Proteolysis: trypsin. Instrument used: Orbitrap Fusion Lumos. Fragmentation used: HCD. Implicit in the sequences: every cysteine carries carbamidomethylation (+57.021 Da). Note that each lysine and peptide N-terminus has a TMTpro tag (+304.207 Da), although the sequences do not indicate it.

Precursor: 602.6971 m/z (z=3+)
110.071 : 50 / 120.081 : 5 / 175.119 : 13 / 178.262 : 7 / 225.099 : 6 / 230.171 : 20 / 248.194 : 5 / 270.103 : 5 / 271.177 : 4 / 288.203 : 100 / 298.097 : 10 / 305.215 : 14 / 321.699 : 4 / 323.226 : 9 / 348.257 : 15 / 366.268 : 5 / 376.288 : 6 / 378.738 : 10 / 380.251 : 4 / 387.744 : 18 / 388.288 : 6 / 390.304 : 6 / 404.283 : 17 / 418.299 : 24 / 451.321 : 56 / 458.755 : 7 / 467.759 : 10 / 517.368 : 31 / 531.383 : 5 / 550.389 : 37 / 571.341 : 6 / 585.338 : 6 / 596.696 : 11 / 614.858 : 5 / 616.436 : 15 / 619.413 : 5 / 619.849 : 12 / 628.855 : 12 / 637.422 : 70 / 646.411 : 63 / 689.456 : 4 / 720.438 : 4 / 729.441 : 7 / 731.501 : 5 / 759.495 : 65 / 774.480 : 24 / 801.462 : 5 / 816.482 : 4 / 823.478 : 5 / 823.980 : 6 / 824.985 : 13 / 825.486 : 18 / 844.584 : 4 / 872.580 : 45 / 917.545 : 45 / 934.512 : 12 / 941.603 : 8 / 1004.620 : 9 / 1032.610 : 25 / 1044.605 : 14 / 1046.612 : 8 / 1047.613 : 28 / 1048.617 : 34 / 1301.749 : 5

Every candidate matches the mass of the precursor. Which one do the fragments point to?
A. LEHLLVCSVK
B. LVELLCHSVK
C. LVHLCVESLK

Final answer: B, LVELLCHSVK. In terms of matched b and y ions, the counts are 6 for A, 15 for B and 3 for C.

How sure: 99%
Marked peaks: Imm-H (110.07); HS internal (225.10); CH-CO internal (270.10); CH internal (298.10); cleaved tag (305.22); y4-H2O 2+ (378.74); y4 2+ (387.74); a1 (390.30); b1 (418.30); y1 (451.32); y5-H2O 2+ (458.76); y5 2+ (467.76); b2 (517.37); y2 (550.39); b7 2+ (585.34); p-H2O 3+ (596.70); y3-H2O (619.41); b8-H2O 2+ (619.85); b8 2+ (628.86); y3 (637.42); b3 (646.41); a4 (731.50); b4 (759.50); y4 (774.48); a5 (844.58); b5 (872.58); y5 (934.51); a6 (1004.62); b6 (1032.61)